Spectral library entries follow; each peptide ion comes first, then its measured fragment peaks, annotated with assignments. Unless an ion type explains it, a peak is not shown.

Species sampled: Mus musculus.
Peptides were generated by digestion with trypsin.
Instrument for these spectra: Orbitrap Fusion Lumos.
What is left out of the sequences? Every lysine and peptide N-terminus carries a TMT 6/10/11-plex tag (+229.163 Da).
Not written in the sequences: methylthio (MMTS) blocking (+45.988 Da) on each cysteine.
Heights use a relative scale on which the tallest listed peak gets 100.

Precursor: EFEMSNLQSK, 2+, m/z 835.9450
pk 102.055 3 (immonium E)
pk 120.081 4 (immonium F)
pk 230.170 100 (cleaved tag)
pk 331.218 20 (a1)
pk 359.213 42 (b1)
pk 376.276 36 (y1)
pk 463.308 30 (y2)
pk 478.286 9 (a2)
pk 506.281 18 (b2)
pk 574.340 6 (y3-NH3)
pk 591.366 22 (y3)
pk 607.329 9 (a3)
pk 635.324 51 (b3)
pk 704.450 19 (y4)
pk 738.369 4 (a4)
pk 766.363 26 (b4)
pk 801.466 4 (y5-NH3)
pk 818.493 14 (y5)
pk 825.402 4 (a5)
pk 826.938 18 (prec-H2O++)
pk 827.432 27 (prec-NH3++)
pk 853.396 21 (b5)
pk 888.497 3 (y6-NH3)
pk 905.524 29 (y6)
pk 939.442 8 (a6)
pk 949.428 7 (b6-H2O)
pk 967.438 37 (b6)
pk 1036.563 25 (y7)
pk 1052.528 5 (a7)
pk 1080.521 25 (b7)
pk 1147.595 3 (y8-H2O)
pk 1165.607 10 (y8)
pk 1180.584 6 (a8)
pk 1191.553 2 (b8-NH3)
pk 1208.581 18 (b8)
pk 1278.582 2 (b9-NH3)
pk 1295.613 6 (b9)
pk 1312.675 19 (y9)
Assignment confidence: 99%

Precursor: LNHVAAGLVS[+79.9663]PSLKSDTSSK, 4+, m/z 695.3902
pk 110.071 39 (immonium H)
pk 230.170 100 (cleaved tag)
pk 297.682 91 (b3++)
pk 343.254 5 (b1)
pk 347.216 45 (b4++)
pk 376.276 64 (y1)
pk 382.735 63 (b5++)
pk 418.253 26 (b6++)
pk 446.764 76 (b7++)
pk 457.298 43 (b2)
pk 463.308 26 (y2)
pk 503.306 11 (b8++)
pk 550.339 6 (y3)
pk 566.362 13 (a3)
pk 594.357 98 (b3)
pk 605.856 17 (y7++)
pk 651.387 22 (y4)
pk 662.399 9 (y8++)
pk 662.899 9 (y8++ isotope)
pk 670.894 7 (prec-H3PO4++++)
pk 691.137 8 (prec-NH3++++)
pk 691.382 6 (prec-NH3++++ isotope)
pk 693.425 12 (b4)
pk 705.915 16 (y9++)
pk 735.941 5 (b13-H3PO4++)
pk 745.433 6 (y10-H2O++)
pk 754.441 78 (y10++)
pk 764.461 9 (b5)
pk 766.419 8 (y5)
pk 788.951 29 (y11-H3PO4++)
pk 835.499 10 (b6)
pk 838.485 54 (y12-H3PO4++)
pk 853.447 15 (y6)
pk 875.490 14 (b7-NH3)
pk 892.522 14 (b7)
pk 895.029 9 (y13-H3PO4++)
pk 923.539 25 (y14-H3PO4++)
pk 959.057 24 (y15-H3PO4++)
pk 994.575 43 (y16-H3PO4++)
pk 1005.606 9 (b8)
Assignment confidence: 99%

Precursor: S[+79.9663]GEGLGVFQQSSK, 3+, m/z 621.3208
pk 101.071 7 (immonium Q)
pk 120.081 71 (immonium F)
pk 230.170 57 (cleaved tag)
pk 232.157 4 (y2++)
pk 257.124 5 (int QQ)
pk 276.134 27 (int FQ)
pk 330.697 7 (y4-H2O++)
pk 376.275 65 (y1)
pk 394.727 13 (y5-H2O++)
pk 397.169 9 (b1)
pk 404.192 4 (int FQQ)
pk 463.308 52 (y2)
pk 532.329 6 (y3-H2O)
pk 542.276 4 (b4-H3PO4)
pk 550.339 100 (y3)
pk 583.232 9 (b3)
pk 640.254 23 (b4)
pk 655.360 8 (b5-H3PO4)
pk 660.387 9 (y4-H2O)
pk 661.371 16 (y4-NH3)
pk 678.398 54 (y4)
pk 712.382 36 (b6-H3PO4)
pk 725.343 9 (a5)
pk 753.337 25 (b5)
pk 789.430 25 (y5-NH3)
pk 806.456 16 (y5)
pk 810.359 78 (b6)
pk 811.450 31 (b7-H3PO4)
pk 881.431 30 (a7)
pk 891.415 3 (b7-H2O)
pk 909.427 63 (b7)
pk 953.525 10 (y6)
pk 958.517 10 (b8-H3PO4)
pk 1028.500 6 (a8)
pk 1056.495 14 (b8)
pk 1086.577 6 (b9-H3PO4)
pk 1184.554 4 (b9)
Assignment confidence: 99%

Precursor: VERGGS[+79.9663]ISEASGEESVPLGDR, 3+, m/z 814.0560
pk 175.119 32 (y1)
pk 183.149 6 (int PL-CO)
pk 211.144 4 (int PL)
pk 217.082 5 (int SE)
pk 230.170 7 (cleaved tag)
pk 279.156 5 (y5++)
pk 301.244 3 (a1)
pk 307.695 5 (b3++)
pk 329.238 4 (b1)
pk 330.141 5 (y3-NH3)
pk 347.167 7 (y3)
pk 364.716 9 (b5++)
pk 383.193 8 (int PLGD)
pk 399.227 56 (b6-H3PO4++)
pk 455.769 19 (b7-H3PO4++)
pk 458.281 4 (b2)
pk 460.252 5 (y4)
pk 499.285 8 (b8-H3PO4++)
pk 539.268 9 (b8-H2O++)
pk 540.278 19 (y5-NH3)
pk 557.304 64 (y5)
pk 563.806 30 (b9-H3PO4++)
pk 599.325 18 (b10-H3PO4++)
pk 603.789 7 (b9-H2O++)
pk 612.795 5 (b9++)
pk 642.841 11 (b11-H3PO4++)
pk 648.313 4 (b10++)
pk 656.372 9 (y6)
pk 671.352 8 (b12-H3PO4++)
pk 682.824 4 (b11-H2O++)
pk 711.398 4 (b5-NH3)
pk 735.873 16 (b13-H3PO4++)
pk 743.405 26 (y7)
pk 781.398 100 (prec-H3PO4+++)
pk 784.862 4 (b13++)
pk 797.446 4 (b6-H3PO4)
pk 800.394 15 (b14-H3PO4++)
pk 800.896 17 (b14-H3PO4++ isotope)
pk 808.053 3 (prec-H2O+++)
pk 808.387 8 (prec-NH3+++)
pk 843.910 16 (b15-H3PO4++)
pk 854.436 3 (y8-H2O)
pk 872.446 21 (y8)
pk 883.892 4 (b15-H2O++)
pk 893.444 7 (b16-H3PO4++)
pk 893.946 9 (b16-H3PO4++ isotope)
pk 910.530 4 (b7-H3PO4)
pk 1001.488 9 (y9)
pk 1058.510 25 (y10)
pk 1126.603 5 (b9-H3PO4)
pk 1145.542 24 (y11)
pk 1216.579 16 (y12)
pk 1345.620 6 (y13)
pk 1432.653 8 (y14)
pk 1545.735 4 (y15)
Assignment confidence: 99%

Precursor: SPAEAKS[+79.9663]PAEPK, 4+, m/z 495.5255
pk 102.055 7 (immonium E)
pk 141.102 2 (int PA-CO)
pk 169.097 2 (int PA)
pk 230.170 27 (cleaved tag)
pk 237.168 31 (y2++)
pk 289.207 2 (a1)
pk 298.139 3 (int PAE)
pk 317.202 17 (b1)
pk 376.275 42 (y1)
pk 386.260 2 (a2)
pk 429.302 9 (int AK)
pk 457.297 3 (a3)
pk 473.328 100 (y2)
pk 485.292 28 (b3)
pk 512.812 3 (b6-H2O++)
pk 521.818 11 (b6++)
pk 556.329 58 (b7-H3PO4++)
pk 584.360 9 (y3-H2O)
pk 586.339 3 (a4)
pk 602.370 8 (y3)
pk 604.855 6 (b8-H3PO4++)
pk 614.334 31 (b4)
pk 640.373 19 (b9-H3PO4++)
pk 667.360 1 (b5-H2O)
pk 673.408 2 (y4)
pk 685.371 7 (b5)
pk 689.363 2 (b9++)
pk 704.895 13 (b10-H3PO4++)
Assignment confidence: 99%